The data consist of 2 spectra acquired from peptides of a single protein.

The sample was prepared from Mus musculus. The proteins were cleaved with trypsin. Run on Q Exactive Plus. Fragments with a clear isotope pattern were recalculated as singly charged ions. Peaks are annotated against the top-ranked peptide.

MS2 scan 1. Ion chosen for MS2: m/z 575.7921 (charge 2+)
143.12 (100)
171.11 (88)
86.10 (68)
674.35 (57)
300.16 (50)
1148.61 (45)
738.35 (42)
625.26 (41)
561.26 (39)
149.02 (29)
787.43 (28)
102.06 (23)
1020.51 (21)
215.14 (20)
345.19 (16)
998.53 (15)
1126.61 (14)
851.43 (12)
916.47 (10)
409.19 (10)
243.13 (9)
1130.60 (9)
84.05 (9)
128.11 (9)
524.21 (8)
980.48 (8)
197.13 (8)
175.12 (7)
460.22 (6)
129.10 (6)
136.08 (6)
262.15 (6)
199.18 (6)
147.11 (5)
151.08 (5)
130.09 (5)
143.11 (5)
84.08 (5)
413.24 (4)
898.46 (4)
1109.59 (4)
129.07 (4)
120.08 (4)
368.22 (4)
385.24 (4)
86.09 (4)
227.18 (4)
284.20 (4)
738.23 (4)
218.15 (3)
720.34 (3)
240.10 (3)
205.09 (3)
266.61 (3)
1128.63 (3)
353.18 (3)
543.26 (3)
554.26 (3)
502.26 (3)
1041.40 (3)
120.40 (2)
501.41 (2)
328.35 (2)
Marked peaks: 175.12 y1 | 262.15 y2 | 409.19 y3 | 524.21 y4 | 625.26 y5 | 738.35 y6 | 851.43 y7 | 171.11 b2 | 300.16 b3 | 413.24 b4 | 345.19 y3-64 | 460.22 y4-64 | 561.26 y5-64 | 674.35 y6-64 | 720.34 y6-18 | 787.43 y7-64 | 143.12 a2 | 385.24 a4 | 197.13 LT-18 internal | 199.18 IL-28 internal | 215.14 LT internal | 227.18 IL internal | 243.13 LE internal | 84.05 immonium E-18 | 86.10 immonium L/I | 102.06 immonium E
Call: GLEILTDM[Oxidation]SR (prob. 99%)

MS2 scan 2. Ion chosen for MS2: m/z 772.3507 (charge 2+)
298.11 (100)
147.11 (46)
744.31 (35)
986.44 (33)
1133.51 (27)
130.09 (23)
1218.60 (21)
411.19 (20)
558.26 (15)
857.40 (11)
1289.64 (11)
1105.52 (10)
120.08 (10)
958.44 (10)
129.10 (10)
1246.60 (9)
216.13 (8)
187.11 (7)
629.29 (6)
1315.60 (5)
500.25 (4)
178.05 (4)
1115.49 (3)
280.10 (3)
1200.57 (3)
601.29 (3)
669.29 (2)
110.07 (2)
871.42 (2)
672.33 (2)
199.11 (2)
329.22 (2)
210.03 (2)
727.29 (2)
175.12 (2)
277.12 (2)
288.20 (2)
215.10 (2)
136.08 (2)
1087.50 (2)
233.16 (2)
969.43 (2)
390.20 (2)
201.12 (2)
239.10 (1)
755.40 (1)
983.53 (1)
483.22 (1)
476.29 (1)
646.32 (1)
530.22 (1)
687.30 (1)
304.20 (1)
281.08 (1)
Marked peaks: 147.11 y1 | 298.11 y2 | 411.19 y3 | 558.26 y4 | 687.30 y5 | 215.10 b2 | 500.25 b4 | 629.29 b5 | 744.31 b6 | 857.40 b7 | 986.44 b8 | 1133.51 b9 | 1246.60 b10 | 129.10 y1-18 | 130.09 y1-17 | 280.10 y2-18 | 281.08 y2-17 | 669.29 y5-18 | 483.22 b4-17 | 727.29 b6-17 | 1115.49 b9-18 | 187.11 a2 | 601.29 a5 | 958.44 a8 | 1105.52 a9 | 1218.60 a10 | 277.12 EF internal | 390.20 IEF internal | 530.22 ERED internal | 120.08 immonium F
Call: DVEREDIEFIC[Trioxidation]K (prob. 90%)

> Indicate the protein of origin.
T-complex protein 1 subunit delta (Cct4, P80315).

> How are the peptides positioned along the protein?
GLEILTDMSR (144-153), DVEREDIEFICK (327-338).

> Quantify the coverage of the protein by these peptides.
4% of the protein: 22 of 539 residues.